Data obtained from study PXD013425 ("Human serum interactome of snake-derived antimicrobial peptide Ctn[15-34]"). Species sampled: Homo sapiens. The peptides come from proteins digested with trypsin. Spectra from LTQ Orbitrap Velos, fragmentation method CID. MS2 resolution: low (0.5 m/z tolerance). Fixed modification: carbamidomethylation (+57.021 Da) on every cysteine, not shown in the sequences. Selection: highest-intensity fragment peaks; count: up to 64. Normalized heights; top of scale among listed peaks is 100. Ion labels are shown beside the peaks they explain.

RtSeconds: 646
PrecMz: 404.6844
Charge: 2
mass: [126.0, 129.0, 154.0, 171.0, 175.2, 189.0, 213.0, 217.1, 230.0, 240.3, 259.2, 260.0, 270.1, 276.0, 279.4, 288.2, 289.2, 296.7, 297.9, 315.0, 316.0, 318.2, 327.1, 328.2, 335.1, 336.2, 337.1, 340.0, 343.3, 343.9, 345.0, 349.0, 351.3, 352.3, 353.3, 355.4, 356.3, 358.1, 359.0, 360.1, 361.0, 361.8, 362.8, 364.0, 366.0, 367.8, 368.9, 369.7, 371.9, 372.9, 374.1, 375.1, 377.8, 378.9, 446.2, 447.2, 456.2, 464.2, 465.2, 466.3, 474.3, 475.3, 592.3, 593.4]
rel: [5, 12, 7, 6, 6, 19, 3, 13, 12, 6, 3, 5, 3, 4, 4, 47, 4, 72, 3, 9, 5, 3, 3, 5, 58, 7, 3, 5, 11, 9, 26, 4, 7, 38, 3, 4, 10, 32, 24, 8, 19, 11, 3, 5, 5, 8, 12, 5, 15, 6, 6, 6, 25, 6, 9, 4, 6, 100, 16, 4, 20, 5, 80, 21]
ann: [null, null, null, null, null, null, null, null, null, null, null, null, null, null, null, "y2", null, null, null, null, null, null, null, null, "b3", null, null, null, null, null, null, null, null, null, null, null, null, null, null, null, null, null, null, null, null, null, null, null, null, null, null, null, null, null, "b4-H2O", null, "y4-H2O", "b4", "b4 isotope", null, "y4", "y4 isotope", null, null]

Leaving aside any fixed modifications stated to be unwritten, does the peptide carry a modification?
No reportable modification.

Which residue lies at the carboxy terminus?
Residue: arginine (R).

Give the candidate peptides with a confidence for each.
SSCEGIR (probable)

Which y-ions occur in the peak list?
y2 and y4.

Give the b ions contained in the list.
b3 and b4.